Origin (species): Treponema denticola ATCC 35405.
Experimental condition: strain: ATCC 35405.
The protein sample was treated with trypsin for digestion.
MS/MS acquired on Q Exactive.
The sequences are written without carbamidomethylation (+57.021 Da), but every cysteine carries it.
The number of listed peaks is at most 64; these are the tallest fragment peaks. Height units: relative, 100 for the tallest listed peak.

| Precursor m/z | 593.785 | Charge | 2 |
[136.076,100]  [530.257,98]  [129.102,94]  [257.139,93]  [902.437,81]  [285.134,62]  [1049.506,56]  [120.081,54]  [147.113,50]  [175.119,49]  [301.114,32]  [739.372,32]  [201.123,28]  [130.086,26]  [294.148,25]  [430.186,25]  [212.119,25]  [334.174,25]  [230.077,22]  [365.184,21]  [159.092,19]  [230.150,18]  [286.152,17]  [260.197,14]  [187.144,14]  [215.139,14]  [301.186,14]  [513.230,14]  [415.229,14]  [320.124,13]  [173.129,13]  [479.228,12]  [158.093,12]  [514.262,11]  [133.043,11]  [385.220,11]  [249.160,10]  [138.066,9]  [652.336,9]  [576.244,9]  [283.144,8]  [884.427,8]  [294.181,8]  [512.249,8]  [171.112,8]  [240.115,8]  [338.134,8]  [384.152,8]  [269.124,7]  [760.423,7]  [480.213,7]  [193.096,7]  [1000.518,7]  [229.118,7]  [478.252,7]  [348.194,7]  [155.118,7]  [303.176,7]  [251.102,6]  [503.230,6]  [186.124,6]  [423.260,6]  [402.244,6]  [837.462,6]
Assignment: HFYSSYVQR
Certainty: confident
Next best: none
Modified residues: none; Molecular formula: C55H75N15O15; Explained intensity: 45%; Backbone bonds with an ion: 7 of 8; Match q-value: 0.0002; Protein match: Conserved domain protein (TDE_1725, Q73LY7); Position in protein: 243-251; Neutral mass: 1185.555 Da; Order not fixed by the main ion series: S5-Y6
Assignments:
| m/z | ion |
|---|---|
| 136.076 | immonium Y |
| 257.139 | a2 |
| 902.437 | y7 |
| 285.134 | b2 |
| 1049.506 | y8 |
| 120.081 | immonium F |
| 175.119 | y1 |
| 739.372 | y6 |
| 430.186 | b3-H2O |
| 286.152 | y2-NH3 |
| 320.124 | internal-YSS-H2O |
| 158.093 | y1-NH3 |
| 385.220 | y3-NH3 |
| 652.336 | y5 |
| 884.427 | y7-H2O |
| 338.134 | internal-YSS |
| 303.176 | y2 |
| 251.102 | internal-YS |
| 402.244 | y3 |